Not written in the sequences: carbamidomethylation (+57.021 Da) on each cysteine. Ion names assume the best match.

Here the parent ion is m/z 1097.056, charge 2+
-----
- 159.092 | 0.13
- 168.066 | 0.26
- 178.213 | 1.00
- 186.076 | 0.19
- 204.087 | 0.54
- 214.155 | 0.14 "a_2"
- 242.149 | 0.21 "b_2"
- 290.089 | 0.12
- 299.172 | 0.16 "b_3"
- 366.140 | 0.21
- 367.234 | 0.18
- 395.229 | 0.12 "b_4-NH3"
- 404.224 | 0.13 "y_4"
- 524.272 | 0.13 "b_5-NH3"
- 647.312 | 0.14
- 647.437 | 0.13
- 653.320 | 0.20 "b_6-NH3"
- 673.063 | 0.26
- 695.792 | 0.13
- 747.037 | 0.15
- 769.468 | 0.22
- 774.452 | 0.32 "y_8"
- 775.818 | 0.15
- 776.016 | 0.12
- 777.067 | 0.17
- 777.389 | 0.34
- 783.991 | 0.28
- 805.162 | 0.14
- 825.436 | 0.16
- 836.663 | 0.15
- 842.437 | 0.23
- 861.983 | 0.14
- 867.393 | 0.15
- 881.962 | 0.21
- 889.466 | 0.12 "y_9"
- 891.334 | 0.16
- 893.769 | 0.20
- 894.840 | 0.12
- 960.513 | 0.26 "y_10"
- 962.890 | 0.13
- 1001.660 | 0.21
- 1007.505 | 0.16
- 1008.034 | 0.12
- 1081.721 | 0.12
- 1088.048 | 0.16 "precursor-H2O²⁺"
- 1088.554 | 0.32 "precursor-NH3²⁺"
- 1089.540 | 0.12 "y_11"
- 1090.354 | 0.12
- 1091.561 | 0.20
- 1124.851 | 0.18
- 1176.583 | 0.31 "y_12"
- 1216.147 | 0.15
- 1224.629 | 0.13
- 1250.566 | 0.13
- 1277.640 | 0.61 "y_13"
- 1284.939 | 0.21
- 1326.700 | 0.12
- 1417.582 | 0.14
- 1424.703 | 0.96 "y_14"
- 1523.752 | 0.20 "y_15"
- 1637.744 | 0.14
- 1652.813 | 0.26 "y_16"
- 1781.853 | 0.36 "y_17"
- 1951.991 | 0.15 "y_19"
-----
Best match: QLGIEEVFTSEADLSGITGAR
Assignment confidence: 0.99
Elemental formula: C94H153N25O35
Monoisotopic mass: 2192.0961 Da
Backbone bonds with an ion: 13 of 20
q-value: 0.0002
From protein: Serpin domain-containing protein (EGK_18506, A0A5K1UMZ5)
Order taken from the database: Q1-L2, L14-I17, T18-R21

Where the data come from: The specimen is from Macaca mulatta. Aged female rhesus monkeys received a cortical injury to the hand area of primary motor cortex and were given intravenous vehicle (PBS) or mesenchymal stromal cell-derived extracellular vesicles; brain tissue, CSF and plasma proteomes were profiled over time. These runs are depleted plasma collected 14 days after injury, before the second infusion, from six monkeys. The proteins had been digested by trypsin. Acquisition: HCD on Orbitrap Fusion Lumos.